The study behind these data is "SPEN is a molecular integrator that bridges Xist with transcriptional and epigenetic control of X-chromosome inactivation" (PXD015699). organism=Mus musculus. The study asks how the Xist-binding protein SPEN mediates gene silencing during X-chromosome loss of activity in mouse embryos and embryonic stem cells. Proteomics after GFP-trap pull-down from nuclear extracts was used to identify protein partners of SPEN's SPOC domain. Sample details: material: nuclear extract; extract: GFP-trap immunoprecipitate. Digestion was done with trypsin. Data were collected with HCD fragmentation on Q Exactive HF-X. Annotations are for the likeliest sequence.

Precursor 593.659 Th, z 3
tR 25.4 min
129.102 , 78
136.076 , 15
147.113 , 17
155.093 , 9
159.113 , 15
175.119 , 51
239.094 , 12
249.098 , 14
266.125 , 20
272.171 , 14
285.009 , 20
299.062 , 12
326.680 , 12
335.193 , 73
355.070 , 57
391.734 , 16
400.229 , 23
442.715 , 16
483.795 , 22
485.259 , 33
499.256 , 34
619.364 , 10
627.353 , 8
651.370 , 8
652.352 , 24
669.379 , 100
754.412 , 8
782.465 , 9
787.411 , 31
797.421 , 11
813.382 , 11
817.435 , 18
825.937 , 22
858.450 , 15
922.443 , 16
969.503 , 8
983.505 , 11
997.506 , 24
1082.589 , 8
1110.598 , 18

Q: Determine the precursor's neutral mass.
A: In daltons, 1777.955, from (m/z − 1.00728) × 3.

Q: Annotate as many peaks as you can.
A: 175.12 = y1 +R, 272.17 = y2 +P, 669.38 = y6, 335.19 = y6^2, 782.47 = y7 +L, 391.73 = y7^2, 483.80 = y9^2 +AI, 619.36 = y11^2 +RD, 797.42 = y15^2, 825.94 = y16^2 +G, 813.38 = b8, 442.72 = b9^2 +A, 997.51 = b10 +I, 499.26 = b10^2, 1110.60 = b11 +L, 651.37 = y6-H2O, 652.35 = y6-NH3, 326.68 = y6-NH3^2, 1082.59 = a11

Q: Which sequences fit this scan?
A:
* KGSGPDRDAILPGSRPR (confidence 0.99)

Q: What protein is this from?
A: Dual specificity protein kinase TTK (Ttk, P35761), residues 322 to 338.